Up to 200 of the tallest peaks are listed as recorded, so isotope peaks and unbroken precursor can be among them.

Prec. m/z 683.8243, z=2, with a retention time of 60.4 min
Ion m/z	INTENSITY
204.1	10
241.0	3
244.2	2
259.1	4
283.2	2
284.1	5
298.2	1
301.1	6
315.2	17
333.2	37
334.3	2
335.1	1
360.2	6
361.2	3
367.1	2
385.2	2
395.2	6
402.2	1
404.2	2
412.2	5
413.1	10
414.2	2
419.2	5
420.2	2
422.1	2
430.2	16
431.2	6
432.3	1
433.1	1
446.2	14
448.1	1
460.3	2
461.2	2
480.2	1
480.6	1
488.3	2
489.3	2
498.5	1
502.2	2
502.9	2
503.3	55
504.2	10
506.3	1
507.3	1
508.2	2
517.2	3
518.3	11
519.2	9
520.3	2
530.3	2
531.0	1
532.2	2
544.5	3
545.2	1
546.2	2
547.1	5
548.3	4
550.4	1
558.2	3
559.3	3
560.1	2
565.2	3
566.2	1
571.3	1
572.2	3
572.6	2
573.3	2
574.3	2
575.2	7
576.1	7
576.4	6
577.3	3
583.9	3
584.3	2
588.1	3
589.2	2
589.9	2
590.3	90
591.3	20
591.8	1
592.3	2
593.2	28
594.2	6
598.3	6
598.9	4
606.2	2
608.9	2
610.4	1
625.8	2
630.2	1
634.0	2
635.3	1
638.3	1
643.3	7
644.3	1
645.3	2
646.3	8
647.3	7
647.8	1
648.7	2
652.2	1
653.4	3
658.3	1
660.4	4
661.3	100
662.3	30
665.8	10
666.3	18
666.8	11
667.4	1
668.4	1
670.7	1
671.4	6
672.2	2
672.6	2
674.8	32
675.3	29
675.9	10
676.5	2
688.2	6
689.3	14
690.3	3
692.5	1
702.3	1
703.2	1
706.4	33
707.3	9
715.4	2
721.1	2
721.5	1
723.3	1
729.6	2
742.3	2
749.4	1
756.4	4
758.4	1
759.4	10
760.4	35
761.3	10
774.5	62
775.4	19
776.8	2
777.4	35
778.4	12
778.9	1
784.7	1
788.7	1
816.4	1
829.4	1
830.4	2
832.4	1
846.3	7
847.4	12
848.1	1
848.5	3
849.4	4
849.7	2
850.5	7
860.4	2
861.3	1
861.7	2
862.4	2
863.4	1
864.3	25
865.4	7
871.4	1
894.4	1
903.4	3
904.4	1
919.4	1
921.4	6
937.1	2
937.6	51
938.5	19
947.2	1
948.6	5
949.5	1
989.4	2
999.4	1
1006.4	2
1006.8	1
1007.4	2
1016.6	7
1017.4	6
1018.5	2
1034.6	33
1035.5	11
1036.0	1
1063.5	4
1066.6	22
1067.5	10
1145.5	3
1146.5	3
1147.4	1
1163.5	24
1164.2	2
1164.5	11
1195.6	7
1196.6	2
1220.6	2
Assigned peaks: y(2) (204.1), y(3) (333.2), y(4) (446.2), y(5) (503.3), y(6) (590.3), y(7) (661.3), y(8) (774.5), y(9) (937.6), y(10) (1066.6), y(11) (1195.6), b(3) (301.1), b(4) (430.2), b(5) (593.2), b(6) (706.4), b(7) (777.4), b(8) (864.3), b(9) (921.4), b(10) (1034.6), b(11) (1163.5), y(3)-H2O (315.2), y(8)-H2O (756.4), y(12)-H2O++ (646.3), b(3)-NH3 (284.1), b(4)-H2O (412.2), b(4)-NH3 (413.1), b(5)-H2O (575.2), b(6)-H2O (688.2), b(6)-NH3 (689.3), b(7)-H2O (759.4), b(7)-NH3 (760.4), b(8)-H2O (846.3), b(8)-NH3 (847.4), b(9)-H2O (903.4), b(10)-H2O (1016.6), b(11)-H2O (1145.5), b(11)-NH3 (1146.5), a(5) (565.2), precursor-H2O++ (674.8), b(4)-NH3 M+1 (414.2), y(5) M+1 (504.2), y(6) M+1 (591.3), b(5) M+1 (594.2), y(7) M+1 (662.3), b(6)-NH3 M+1 (690.3), b(6) M+1 (707.3), b(7)-NH3 M+1 (761.3), y(8) M+1 (775.4), b(7) M+1 (778.4), b(8) M+1 (865.4), b(9)-H2O M+1 (904.4), y(9) M+1 (938.5), b(10) M+1 (1035.5), y(10) M+1 (1067.5), b(11)-NH3 M+1 (1147.4), y(11) M+1 (1196.6)
Plausible peptides:
- GNEEYLASGIEGK (confidence 99%)
Modifications: none
Calculated mass: 1365.6412 Da
Mass error: -5.2 ppm
Bond coverage: 10 of 12
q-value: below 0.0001
Measured neutral mass: 1365.634 Da
Stretches of unproven order: G1-N2, G12-K13

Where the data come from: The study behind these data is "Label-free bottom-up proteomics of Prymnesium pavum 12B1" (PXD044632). The sample was obtained from Prymnesium parvum. Proteolysis was carried out with trypsin. How were the spectra acquired? On Orbitrap Fusion, using CID. Fragment m/z values are accurate only to about 0.5.